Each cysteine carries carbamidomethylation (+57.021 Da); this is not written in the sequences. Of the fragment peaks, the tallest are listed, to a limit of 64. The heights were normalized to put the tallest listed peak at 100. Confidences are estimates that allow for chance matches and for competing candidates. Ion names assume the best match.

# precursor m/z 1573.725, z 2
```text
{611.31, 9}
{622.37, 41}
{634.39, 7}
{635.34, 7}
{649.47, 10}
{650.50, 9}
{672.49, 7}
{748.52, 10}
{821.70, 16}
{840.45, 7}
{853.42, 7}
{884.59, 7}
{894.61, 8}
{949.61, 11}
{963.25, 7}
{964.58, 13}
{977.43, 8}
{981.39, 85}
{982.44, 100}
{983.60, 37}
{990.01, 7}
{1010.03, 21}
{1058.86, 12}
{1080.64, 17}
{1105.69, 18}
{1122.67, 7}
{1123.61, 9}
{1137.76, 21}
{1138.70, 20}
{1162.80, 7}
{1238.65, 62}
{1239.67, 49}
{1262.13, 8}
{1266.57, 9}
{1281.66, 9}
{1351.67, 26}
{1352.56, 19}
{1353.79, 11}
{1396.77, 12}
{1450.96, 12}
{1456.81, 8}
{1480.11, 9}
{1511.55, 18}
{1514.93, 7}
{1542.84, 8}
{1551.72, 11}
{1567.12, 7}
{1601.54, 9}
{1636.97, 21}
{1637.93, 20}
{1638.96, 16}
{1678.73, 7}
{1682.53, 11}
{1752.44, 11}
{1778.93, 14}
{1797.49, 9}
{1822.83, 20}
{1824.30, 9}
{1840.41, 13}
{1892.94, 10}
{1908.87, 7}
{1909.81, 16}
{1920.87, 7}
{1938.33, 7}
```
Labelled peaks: 981.39 = y9, 1238.65 = y12, 1239.67 = y12 13C, 622.37 = y6, 1351.67 = y13, 1137.76 = y11, 1636.97 = y15, 1637.93 = y15 13C, 1822.83 = y17, 1352.56 = y13 13C, 1105.69 = b9-NH3, 1080.64 = y10, 1778.93 = b15-NH3, 964.58 = y9-NH3, 1450.96 = y14, 1908.87 = b16, 1920.87 = y18-NH3, 884.59 = y8, 1678.73 = b14-H2O, 1122.67 = b9
Candidate: LPM[+15.9949]NFQPYDSDADWVITGVPFDMATSGR
Assignment confidence: good, 90%
Mods: oxidation on M3
Monoisotopic mass: 3145.4161 Da
Explained intensity: 45%
Bond coverage: 11 of 27
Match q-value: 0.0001

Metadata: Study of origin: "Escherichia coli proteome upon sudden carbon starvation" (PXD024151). organism=Escherichia coli. Proteins were cut into peptides with trypsin. Instrument: LTQ Orbitrap Elite; fragmentation: CID. Expect fragment mass errors of up to 0.5 m/z.